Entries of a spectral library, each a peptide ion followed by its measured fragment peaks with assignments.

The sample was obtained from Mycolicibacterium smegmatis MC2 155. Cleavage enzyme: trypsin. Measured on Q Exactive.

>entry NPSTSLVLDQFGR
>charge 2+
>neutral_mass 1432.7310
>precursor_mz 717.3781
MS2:
99.0929 369
100.0769 236
101.0721 543 Q immonium
120.0820 162 F immonium
128.0829 221
129.0668 450
129.1033 277
136.0767 999
146.0934 331
185.1663 149
186.0887 174
193.0987 237
195.0778 199 b2-17
204.1356 260
211.1203 137
212.1042 267 b2
239.1154 647
240.0992 899
242.1515 299
257.1259 405
264.1357 142
292.1311 268
311.1727 294
315.1674 292
332.1956 191
338.1824 292
339.1674 588
356.1960 212
451.2715 148
452.2552 192
507.2710 210 y4
552.2826 163
579.3273 159
622.2919 154 y5
639.3142 411
735.3818 304 y6
752.3992 300
834.4508 282 y7
947.5405 146 y8
1034.5682 189 y9
$$$$
Estimated probability: 0.99

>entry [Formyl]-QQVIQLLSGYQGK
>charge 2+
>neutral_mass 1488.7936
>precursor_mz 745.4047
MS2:
129.0660 102 a1
129.1025 120 y1-18
136.0758 178 Y immonium
147.1130 52 y1
157.0609 299 b1
174.0874 273
175.1195 44
183.1129 86
204.1345 170 y2
240.0977 68
240.1340 43
242.1502 109 internal IQ
250.0820 68
257.1244 78 a2
267.1087 236 b2-18
268.0909 104 b2-17
285.1194 999 b2
308.1236 43 internal SGY
314.1819 113 y3-18
315.1656 165 y3-17
332.1930 114 y3
339.1662 48
355.2337 84 internal IQL
356.1927 105 a3
366.1772 55 b3-18
367.1599 41 b3-17
384.1876 570 b3
392.7379 46
495.2562 77 y4
497.2725 161 b4
552.2781 143 y5
607.3246 65 b5-18
639.3093 279 y6
738.4185 78 b6
752.3941 175 y7
865.4774 134 y8
975.5289 41 y9-18
976.5134 96 y9-17
993.5391 90 y9
1106.6210 112 y10
$$$$
Estimated probability: 0.90